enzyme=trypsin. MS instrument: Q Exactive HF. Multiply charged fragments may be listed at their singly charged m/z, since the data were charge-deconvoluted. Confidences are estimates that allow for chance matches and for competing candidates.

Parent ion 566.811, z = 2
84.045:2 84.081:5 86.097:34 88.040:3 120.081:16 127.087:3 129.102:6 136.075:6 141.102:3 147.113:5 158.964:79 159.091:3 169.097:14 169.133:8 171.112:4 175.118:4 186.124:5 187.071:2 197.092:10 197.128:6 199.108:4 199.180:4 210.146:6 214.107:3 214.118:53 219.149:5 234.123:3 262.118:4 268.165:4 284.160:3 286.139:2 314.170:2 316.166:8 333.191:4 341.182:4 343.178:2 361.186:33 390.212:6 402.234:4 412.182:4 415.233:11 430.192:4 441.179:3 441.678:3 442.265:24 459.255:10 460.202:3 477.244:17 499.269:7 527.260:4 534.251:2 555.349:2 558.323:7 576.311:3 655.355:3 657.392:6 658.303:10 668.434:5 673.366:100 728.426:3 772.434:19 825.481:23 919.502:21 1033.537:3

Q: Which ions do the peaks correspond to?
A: {"84.081": "imm K-NH3", "120.081": "imm F", "129.102": "y1-H2O", "147.113": "y1", "159.091": "imm W", "169.133": "VP-CO internal", "186.124": "a2", "197.092": "b2-NH3", "197.128": "VP internal", "214.118": "b2", "234.123": "NF-CO internal", "262.118": "NF internal", "284.160": "PVS internal", "316.166": "y2-NH3", "333.191": "y2", "341.182": "PVSG internal", "343.178": "b3-H2O", "361.186": "b3", "390.212": "y3", "477.244": "y4", "527.260": "PVSGW internal", "576.311": "y5", "655.355": "y6-H2O", "673.366": "y6", "772.434": "y7", "919.502": "y8", "1033.537": "y9"}

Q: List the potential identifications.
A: {"VNFVPVSGWK": "secure"}